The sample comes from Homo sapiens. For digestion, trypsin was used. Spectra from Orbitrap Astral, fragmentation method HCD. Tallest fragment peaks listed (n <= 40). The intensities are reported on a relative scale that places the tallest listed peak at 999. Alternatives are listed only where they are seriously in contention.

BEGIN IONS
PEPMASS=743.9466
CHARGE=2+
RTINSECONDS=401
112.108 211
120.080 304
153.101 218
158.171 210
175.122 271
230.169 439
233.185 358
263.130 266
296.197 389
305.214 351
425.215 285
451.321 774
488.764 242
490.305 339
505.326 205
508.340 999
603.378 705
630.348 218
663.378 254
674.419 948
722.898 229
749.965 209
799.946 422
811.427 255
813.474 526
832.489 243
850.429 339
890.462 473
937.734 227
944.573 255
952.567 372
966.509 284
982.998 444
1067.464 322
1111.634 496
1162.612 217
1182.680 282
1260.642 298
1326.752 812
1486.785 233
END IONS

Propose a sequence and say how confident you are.
1. [TMTpro]-ANLAASFGK[TMTpro] (0.99)

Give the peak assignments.
ion	m/z
immonium F	120.08
cleaved tag	305.21
y1	451.32
y7-H2O^2	490.31
y2	508.34
b3	603.38
b4	674.42
y5	813.47
b6	832.49
y8	1111.63